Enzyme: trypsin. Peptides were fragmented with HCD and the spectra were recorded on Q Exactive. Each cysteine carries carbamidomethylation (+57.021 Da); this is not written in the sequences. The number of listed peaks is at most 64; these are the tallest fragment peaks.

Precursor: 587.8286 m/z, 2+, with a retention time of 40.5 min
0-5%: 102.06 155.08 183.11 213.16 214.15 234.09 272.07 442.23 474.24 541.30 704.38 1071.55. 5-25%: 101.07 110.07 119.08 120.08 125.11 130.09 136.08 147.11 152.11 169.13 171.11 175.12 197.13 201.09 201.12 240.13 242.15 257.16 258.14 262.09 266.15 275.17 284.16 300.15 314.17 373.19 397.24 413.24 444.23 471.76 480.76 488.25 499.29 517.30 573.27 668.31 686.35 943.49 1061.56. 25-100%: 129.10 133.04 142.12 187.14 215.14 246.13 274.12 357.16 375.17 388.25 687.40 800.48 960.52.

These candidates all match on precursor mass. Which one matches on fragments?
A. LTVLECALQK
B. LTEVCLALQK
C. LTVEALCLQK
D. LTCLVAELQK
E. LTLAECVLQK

Candidate D. The number of matched b and y ions is 7 for A, 7 for B, 7 for C, 12 for D and 7 for E.

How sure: almost certain
Peak assignments:
imm. Q 101.07
imm. E 102.06
y1-H2O 129.10
y1-NH3 130.09
imm. C(cam) 133.04
y1 147.11
int VA 171.11
a2 187.14
b2-H2O 197.13
int AE 201.09
int LV 213.16
int LQ-CO 214.15
b2 215.14
int TC-CO 234.09
int LQ 242.15
int CL-CO 246.13
y2-H2O 257.16
y2-NH3 258.14
int TC 262.09
int CL 274.12
y2 275.17
int VAE 300.15
int AEL 314.17
b3-H2O 357.16
int CLV 373.19
b3 375.17
y3 388.25
int LVAE 413.24
int AELQ 442.23
int CLVA 444.23
y8-H2O++ 471.76
int TCLV 474.24
y8++ 480.76
b4 488.25
y4-H2O 499.29
y4 517.30
y6 687.40
y7 800.48
y8-NH3 943.49
y8 960.52
y9 1061.56